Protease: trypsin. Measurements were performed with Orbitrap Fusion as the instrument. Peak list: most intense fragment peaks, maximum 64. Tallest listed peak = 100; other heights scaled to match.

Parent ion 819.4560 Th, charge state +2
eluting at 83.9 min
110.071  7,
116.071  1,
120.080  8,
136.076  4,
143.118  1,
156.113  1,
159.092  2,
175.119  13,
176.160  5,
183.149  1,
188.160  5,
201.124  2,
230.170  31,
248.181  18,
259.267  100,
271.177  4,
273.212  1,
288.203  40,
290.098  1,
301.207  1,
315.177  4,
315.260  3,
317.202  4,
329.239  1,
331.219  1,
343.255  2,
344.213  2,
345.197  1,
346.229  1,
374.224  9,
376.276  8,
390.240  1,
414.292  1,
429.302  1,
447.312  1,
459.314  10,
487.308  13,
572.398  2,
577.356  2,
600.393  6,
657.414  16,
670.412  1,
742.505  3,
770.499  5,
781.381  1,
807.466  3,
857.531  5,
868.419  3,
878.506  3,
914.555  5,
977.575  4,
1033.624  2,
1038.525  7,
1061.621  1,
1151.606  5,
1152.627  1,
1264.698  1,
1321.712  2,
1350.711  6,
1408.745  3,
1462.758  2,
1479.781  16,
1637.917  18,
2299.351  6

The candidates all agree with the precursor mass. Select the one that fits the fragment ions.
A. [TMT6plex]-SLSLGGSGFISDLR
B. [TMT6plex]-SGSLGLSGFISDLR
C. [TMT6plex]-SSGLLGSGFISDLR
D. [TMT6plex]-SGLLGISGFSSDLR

Choose D, [TMT6plex]-SGLLGISGFSSDLR. Matched b and y ions by option: 5 for A, 7 for B, 5 for C and 18 for D.

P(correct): 99%
Marked peaks:
| m/z | ion |
|---|---|
| 288.203 | y2 |
| 230.170 | intact tag |
| 1637.917 | precursor |
| 657.414 | b5 |
| 487.308 | b3 |
| 175.119 | y1 |
| 459.314 | a3 |
| 374.224 | b2 |
| 120.080 | immonium F |
| 1038.525 | y10 |
| 600.393 | b4 |
| 1350.711 | b12 |
| 914.555 | b8 |
| 770.499 | b6 |
| 857.531 | b7 |
| 1151.606 | y11 |
| 317.202 | b1 |
| 271.177 | y2-NH3 |
| 868.419 | y8 |
| 742.505 | a6 |
| 572.398 | a4 |
| 1321.712 | y13 |
| 1033.624 | a9 |
| 1061.621 | b9 |
| 290.098 | internal SSD |
| 781.381 | y7 |
| 346.229 | a2 |
| 1264.698 | y12 |